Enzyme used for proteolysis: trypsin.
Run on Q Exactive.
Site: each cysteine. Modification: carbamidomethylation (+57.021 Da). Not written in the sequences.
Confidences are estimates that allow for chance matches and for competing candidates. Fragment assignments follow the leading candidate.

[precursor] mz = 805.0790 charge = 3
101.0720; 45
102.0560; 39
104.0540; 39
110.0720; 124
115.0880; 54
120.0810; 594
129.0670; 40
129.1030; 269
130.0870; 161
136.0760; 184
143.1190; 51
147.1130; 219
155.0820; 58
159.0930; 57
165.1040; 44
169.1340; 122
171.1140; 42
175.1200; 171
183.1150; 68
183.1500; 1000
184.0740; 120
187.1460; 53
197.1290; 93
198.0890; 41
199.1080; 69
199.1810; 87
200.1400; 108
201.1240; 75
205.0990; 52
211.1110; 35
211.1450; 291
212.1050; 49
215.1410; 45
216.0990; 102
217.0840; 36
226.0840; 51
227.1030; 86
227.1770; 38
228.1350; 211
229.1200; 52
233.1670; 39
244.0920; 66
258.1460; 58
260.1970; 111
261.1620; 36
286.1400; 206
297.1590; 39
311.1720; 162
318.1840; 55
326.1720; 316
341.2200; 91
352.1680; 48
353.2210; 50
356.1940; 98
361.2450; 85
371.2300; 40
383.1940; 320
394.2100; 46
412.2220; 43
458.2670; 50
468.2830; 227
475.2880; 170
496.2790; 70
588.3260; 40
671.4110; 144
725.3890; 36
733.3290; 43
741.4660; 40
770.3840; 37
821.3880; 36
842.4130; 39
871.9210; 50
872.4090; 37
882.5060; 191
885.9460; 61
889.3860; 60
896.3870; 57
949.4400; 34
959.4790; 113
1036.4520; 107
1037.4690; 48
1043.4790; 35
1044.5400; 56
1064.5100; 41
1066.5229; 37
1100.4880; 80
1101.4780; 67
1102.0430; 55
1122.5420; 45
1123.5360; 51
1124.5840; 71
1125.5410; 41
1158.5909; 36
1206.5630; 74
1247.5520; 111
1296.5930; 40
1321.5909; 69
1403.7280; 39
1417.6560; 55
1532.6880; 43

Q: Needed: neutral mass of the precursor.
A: 2412.215 Da, obtained as 3 × (m/z − 1.00728).

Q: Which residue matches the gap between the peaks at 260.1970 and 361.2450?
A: The residue matching the gap of 101.0480 is threonine (T), residue mass 101.0477.

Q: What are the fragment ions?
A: 120.0810: imm(F), 129.1030: y1-H2O, 130.0870: y1-NH3, 136.0760: imm(Y), 143.1190: GI-CO internal, 147.1130: y1, 169.1340: PV-CO internal, 171.1140: GI internal, 183.1500: a2, 187.1460: TL-CO internal, 197.1290: PV internal, 198.0890: NT-H2O internal, 201.1240: LD-CO internal, 205.0990: FG internal, 211.1450: b2, 212.1050: PN internal, 215.1410: TL internal, 216.0990: NT internal, 229.1200: LD internal, 233.1670: IF-CO internal, 260.1970: y2, 261.1620: IF internal, 286.1400: LDG internal, 311.1720: NPV internal, 318.1840: GIF internal, 326.1720: b3, 352.1680: FGF internal, 361.2450: y3, 383.1940: b4, 412.2220: PVNT internal, 458.2670: y4-NH3, 468.2830: a5, 475.2880: y4, 496.2790: b5, 671.4110: y6, 871.9210: b15²⁺, 882.5060: y8, 885.9460: y15²⁺, 959.4790: y16²⁺, 1044.5400: y18²⁺, 1102.0430: y19²⁺, 1125.5410: b20-NH3²⁺, 1158.5909: y20²⁺, 1403.7280: y12

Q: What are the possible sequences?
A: PLDGIFGFYSYRDPNPVNTLK (0.99)

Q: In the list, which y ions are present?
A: y1, y2, y3, y4, y6, y8, y12, y15, y16, y18, y19 and y20.

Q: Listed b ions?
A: b2, b3, b4, b5 and b15.